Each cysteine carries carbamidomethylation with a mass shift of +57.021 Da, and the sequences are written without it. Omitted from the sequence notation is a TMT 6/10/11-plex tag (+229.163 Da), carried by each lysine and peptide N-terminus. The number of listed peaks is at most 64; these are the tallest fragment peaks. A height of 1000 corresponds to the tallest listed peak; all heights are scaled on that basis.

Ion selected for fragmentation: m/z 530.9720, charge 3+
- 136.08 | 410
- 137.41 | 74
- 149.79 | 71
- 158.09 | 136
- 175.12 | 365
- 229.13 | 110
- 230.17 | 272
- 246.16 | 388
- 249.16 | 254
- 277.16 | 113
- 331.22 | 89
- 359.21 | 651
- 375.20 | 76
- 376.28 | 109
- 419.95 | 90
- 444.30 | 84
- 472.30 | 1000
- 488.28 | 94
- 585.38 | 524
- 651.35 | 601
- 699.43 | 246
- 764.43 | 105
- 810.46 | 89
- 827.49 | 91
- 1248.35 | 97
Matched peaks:
* 136.08 = Imm-Y
* 158.09 = y1-NH3
* 175.12 = y1
* 229.13 = y2-NH3
* 230.17 = intact tag
* 246.16 = y2
* 249.16 = internal IY-CO
* 277.16 = internal IY
* 331.22 = a1
* 359.21 = b1
* 375.20 = y3
* 444.30 = a2
* 472.30 = b2
* 488.28 = y4
* 585.38 = b3
* 651.35 = y5
* 699.43 = b4
* 764.43 = y6
* 810.46 = b5-NH3
* 827.49 = b5
Best hit: ELINQIYLEAR (confidence 99%)
Formula: C69[13C]4H120N17[15N]O21; Precursor error: -2.4 ppm; Share of listed intensity explained: 93%; Bond coverage: 10 of 10; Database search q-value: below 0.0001; Source protein: Probable ATP-dependent RNA helicase DDX4 isoform X1 (ddx4, A0AC58GIH0); Protein's organism: Danio rerio; Measured neutral mass: 1589.894 Da

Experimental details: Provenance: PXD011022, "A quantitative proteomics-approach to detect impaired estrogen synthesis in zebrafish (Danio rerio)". The sample is from Danio rerio. The sample: material: testis; time: 21 days exposure. The protein sample was treated with trypsin for digestion. Spectra from Q Exactive.